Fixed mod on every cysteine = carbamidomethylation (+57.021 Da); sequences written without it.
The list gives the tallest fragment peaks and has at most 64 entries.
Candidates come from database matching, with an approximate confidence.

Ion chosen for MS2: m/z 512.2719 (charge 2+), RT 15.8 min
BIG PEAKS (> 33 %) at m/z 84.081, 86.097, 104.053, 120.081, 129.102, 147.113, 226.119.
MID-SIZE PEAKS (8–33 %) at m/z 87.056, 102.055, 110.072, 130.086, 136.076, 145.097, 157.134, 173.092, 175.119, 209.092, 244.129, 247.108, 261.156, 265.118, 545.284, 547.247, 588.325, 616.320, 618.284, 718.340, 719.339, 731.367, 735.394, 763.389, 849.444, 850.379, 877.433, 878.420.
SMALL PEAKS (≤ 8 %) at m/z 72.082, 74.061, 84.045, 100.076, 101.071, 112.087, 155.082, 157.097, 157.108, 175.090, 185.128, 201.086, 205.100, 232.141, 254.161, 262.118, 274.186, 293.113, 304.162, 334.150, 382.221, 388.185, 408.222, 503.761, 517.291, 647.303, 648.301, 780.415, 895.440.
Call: RPQYAFNK
Estimated confidence: secure, 99%
Chemical formula: C47H70N14O12
Monoisotopic mass: 1022.5298 Da
Precursor error: -0.5 ppm
Matched intensity: 50%
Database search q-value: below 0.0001
Species: Myxococcus xanthus
Neutral mass: 1022.529 Da
Residues the ladder does not order: R1-P2
Fragment annotation: 84.045 [immonium Q-NH3], 84.081 [immonium K-NH3], 87.056 [immonium N], 101.071 [immonium Q], 112.087 [immonium R-NH3], 120.081 [immonium F], 129.102 [y1-H2O], 130.086 [y1-NH3], 136.076 [immonium Y], 147.113 [y1], 244.129 [y2-NH3], 254.161 [b2], 261.156 [y2], 382.221 [b3], 408.222 [y3], 503.761 [prec-NH3++], 517.291 [a4], 545.284 [b4], 588.325 [a5], 616.320 [b5], 735.394 [a6], 763.389 [b6], 877.433 [b7]

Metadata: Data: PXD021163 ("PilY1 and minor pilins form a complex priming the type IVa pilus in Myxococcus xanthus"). Sample: Myxococcus xanthus DK 1622. The sample: strain: DK1622 derivative. Protease used: trypsin. The instrument was Q Exactive.